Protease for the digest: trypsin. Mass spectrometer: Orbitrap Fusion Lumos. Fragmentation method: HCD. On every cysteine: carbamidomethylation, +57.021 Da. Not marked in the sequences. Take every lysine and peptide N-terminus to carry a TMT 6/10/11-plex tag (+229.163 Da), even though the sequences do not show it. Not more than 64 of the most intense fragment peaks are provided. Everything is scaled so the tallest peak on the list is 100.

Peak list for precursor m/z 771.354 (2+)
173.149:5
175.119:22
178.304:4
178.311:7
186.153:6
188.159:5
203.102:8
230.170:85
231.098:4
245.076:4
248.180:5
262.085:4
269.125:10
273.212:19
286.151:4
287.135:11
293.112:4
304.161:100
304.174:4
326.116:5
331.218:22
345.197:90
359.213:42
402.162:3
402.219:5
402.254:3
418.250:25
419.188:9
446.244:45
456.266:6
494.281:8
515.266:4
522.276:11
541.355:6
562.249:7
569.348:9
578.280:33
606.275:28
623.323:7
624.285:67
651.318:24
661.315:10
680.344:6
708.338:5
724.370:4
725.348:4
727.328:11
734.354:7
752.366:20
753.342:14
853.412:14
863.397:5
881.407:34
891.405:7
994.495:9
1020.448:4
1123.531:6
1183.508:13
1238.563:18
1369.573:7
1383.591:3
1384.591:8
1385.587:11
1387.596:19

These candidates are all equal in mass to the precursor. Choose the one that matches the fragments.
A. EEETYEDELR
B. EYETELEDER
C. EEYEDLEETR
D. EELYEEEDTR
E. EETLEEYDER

It is B, EYETELEDER. The b and y ion matches total 5 for A, 15 for B, 5 for C, 3 for D and 7 for E.

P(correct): 90%
Explained peaks: 175.119 y1+ | 230.170 whole tag | 286.151 y2-H2O+ | 287.135 y2-NH3+ | 304.161 y2+ | 331.218 a1+ | 359.213 b1+ | 402.162 y3-NH3+ | 419.188 y3+ | 494.281 a2+ | 522.276 b2+ | 623.323 a3+ | 651.318 b3+ | 661.315 y5+ | 724.370 a4+ | 734.354 b4-H2O+ | 752.366 b4+ | 853.412 a5+ | 863.397 b5-H2O+ | 881.407 b5+ | 891.405 y7+ | 994.495 b6+ | 1020.448 y8+ | 1123.531 b7+ | 1183.508 y9+ | 1238.563 b8+